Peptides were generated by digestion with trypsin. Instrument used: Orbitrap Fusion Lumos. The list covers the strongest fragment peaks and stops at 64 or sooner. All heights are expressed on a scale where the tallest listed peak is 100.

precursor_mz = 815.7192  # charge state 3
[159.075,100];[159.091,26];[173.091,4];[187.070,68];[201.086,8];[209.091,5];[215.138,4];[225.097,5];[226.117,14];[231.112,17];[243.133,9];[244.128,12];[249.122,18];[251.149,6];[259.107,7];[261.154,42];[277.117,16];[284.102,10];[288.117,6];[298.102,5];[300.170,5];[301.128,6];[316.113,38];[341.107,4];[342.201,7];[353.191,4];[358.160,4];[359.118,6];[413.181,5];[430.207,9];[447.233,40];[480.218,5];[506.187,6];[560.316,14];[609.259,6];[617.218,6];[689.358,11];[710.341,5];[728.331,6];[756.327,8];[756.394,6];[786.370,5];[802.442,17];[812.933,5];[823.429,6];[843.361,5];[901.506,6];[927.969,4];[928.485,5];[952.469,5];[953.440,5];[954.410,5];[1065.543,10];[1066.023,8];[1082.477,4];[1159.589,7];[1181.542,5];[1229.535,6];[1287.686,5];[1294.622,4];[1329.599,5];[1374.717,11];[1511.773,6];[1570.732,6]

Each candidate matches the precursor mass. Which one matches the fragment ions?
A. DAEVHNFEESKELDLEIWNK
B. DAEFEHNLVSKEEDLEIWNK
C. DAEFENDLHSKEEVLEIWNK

Option C. b and y ions that find a matching peak: 11 for A, 8 for B and 14 for C.

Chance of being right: 99%
Assignments:
| m/z | ion |
|---|---|
| 159.075 | a2 |
| 159.091 | W immonium |
| 173.091 | internal AE-CO |
| 187.070 | b2 |
| 201.086 | internal AE |
| 215.138 | internal LE-CO |
| 225.097 | internal HS |
| 243.133 | internal LE |
| 244.128 | y2-NH3 |
| 249.122 | internal EF-CO |
| 251.149 | internal LH |
| 259.107 | internal EF-H2O |
| 261.154 | y2 |
| 277.117 | internal EF |
| 288.117 | a3 |
| 298.102 | b3-H2O |
| 300.170 | internal IW |
| 301.128 | internal WN |
| 316.113 | b3 |
| 341.107 | internal END-H2O |
| 342.201 | internal EVL |
| 353.191 | internal HSK |
| 358.160 | internal EEV |
| 359.118 | internal END |
| 430.207 | y3-NH3 |
| 447.233 | y3 |
| 480.218 | internal NDLH |
| 506.187 | internal FEND |
| 560.316 | y4 |
| 689.358 | y5 |
| 756.394 | y12^2 |
| 802.442 | y6 |
| 812.933 | y13^2 |
| 901.506 | y7 |
| 1159.589 | y9 |
| 1287.686 | y10 |
| 1374.717 | y11 |
| 1511.773 | y12 |